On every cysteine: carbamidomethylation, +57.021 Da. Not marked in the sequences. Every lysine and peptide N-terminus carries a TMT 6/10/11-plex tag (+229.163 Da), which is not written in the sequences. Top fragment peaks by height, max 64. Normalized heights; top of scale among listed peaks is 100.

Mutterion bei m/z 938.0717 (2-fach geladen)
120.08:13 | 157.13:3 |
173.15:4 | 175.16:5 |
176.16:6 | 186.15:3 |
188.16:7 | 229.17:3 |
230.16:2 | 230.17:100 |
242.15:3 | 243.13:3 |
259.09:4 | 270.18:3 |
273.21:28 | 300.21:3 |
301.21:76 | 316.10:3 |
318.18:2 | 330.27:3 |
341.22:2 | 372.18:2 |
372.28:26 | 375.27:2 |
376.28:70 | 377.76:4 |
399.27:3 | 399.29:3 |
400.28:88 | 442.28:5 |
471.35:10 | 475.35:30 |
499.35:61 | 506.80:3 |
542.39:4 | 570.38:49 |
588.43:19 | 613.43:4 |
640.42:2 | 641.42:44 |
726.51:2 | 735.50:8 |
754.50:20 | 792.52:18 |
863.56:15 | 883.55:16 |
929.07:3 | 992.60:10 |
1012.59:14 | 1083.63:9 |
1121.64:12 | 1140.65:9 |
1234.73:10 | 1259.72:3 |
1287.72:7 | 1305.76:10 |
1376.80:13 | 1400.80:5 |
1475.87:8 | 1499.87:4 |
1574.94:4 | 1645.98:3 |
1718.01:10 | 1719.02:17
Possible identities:
1) AVVAALEEAGFLVK | 99%
Mods: only the fixed ones
Calculated mass: 1874.1283 Da
Error: +0.3 ppm
Share of listed intensity explained: 90%
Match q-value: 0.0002
Source protein: Valine--tRNA ligase (valS, Q5N3J4)
Position in protein: 325-338
Organism: Synechococcus sp.
Residues the ladder does not order: none
What each peak is:
m/z 376.28: y1
m/z 475.35: y2
m/z 588.43: y3
m/z 735.50: y4
m/z 792.52: y5
m/z 863.56: y6
m/z 992.60: y7
m/z 1121.64: y8
m/z 1234.73: y9
m/z 1305.76: y10
m/z 1376.80: y11
m/z 1475.87: y12
m/z 1574.94: y13
m/z 301.21: b1
m/z 400.28: b2
m/z 499.35: b3
m/z 570.38: b4
m/z 641.42: b5
m/z 754.50: b6
m/z 883.55: b7
m/z 1012.59: b8
m/z 1083.63: b9
m/z 1140.65: b10
m/z 1287.72: b11
m/z 1400.80: b12
m/z 1499.87: b13
m/z 273.21: a1
m/z 372.28: a2
m/z 471.35: a3
m/z 542.39: a4
m/z 613.43: a5
m/z 726.51: a6
m/z 1259.72: a11
m/z 929.07: precursor-H2O²⁺
m/z 242.15: internal VAA
m/z 243.13: internal LE
m/z 259.09: internal EE
m/z 270.18: internal VVA
m/z 318.18: internal GFL
m/z 341.22: internal VVAA
m/z 372.18: internal LEE
m/z 120.08: immonium F
m/z 230.17: intact tag

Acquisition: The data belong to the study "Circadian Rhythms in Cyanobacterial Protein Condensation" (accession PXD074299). Source species: Synechococcus elongatus PCC 7942 = FACHB-805. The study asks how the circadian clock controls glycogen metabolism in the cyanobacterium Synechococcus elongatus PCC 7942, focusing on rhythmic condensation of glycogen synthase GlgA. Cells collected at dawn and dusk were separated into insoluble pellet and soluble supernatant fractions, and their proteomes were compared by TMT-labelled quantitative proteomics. Sample conditions: strain: PCC 7942; time: dusk; extract: insoluble pellet fraction. The digest was prepared with trypsin. Data were collected with HCD fragmentation on Orbitrap Fusion Lumos.